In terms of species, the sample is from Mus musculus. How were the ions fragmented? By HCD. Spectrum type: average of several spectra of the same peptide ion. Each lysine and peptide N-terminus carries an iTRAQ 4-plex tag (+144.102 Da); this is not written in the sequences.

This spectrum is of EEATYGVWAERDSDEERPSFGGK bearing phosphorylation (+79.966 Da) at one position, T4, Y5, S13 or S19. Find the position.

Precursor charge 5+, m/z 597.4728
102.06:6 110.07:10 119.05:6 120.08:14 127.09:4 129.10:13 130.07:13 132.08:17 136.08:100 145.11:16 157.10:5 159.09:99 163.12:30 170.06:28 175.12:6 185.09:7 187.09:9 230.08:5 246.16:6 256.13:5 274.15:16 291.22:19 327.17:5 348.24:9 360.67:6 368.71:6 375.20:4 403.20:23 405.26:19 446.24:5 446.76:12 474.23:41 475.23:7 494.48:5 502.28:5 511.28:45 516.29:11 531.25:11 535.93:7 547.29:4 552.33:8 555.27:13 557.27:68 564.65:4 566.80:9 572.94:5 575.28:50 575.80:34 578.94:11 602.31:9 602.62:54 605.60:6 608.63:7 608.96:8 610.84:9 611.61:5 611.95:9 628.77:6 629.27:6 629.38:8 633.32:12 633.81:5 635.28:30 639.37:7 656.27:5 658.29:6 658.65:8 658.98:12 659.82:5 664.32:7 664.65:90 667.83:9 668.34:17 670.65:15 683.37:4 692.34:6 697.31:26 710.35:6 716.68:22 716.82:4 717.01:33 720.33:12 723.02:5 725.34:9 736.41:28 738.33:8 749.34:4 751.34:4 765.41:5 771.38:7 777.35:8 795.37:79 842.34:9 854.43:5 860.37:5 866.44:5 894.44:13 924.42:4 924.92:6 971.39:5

S13 is the modified position, so the peptide reads EEATYGVWAERDS[+79.9663]DEERPSFGGK. Fits S13, not S19: y8^2+ at 511.28, y9^2+ at 575.80 and y6 at 736.41. The modification must be on S13, not on Y5, to fit y15^3+ at 635.28, y16^3+ at 697.31 and b6 at 795.37. There is a fit between b4 at 575.28, y15^3+ at 635.28 and b6 at 795.37 and S13, and none between b4 at 575.28, y15^3+ at 635.28 and b6 at 795.37 and T4.

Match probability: 0.99
Peaks accounted for: 102.06 [imm(E)], 120.08 [imm(F)], 129.10 [int(GV-CO)], 136.08 [imm(Y)], 145.11 [intact tag], 157.10 [int(GV)], 159.09 [imm(W)], 185.09 [int(PS)], 246.16 [a1], 274.15 [b1], 291.22 [y1], 348.24 [y2], 368.71 [y6^2+], 375.20 [a2], 403.20 [b2], 405.26 [y3], 446.24 [a3], 446.76 [y7^2+], 474.23 [b3], 475.23 [b3 13C], 502.28 [y8-H2O^2+], 511.28 [y8^2+], 547.29 [a4], 552.33 [y4], 557.27 [b4-H2O], 566.80 [y9-H2O^2+], 575.28 [b4], 575.80 [y9^2+], 611.61 [y14^3+], 611.95 [y14^3+ 13C], 633.32 [y10^2+], 635.28 [y15^3+], 667.83 [y11-H3PO4^2+], 697.31 [y16^3+], 716.82 [y11^2+], 720.33 [b5-H2O], 725.34 [y12-H3PO4^2+], 736.41 [y6], 749.34 [y18^3+], 777.35 [b6-H2O], 795.37 [b6], 860.37 [b20^3+], 866.44 [a7], 894.44 [b7]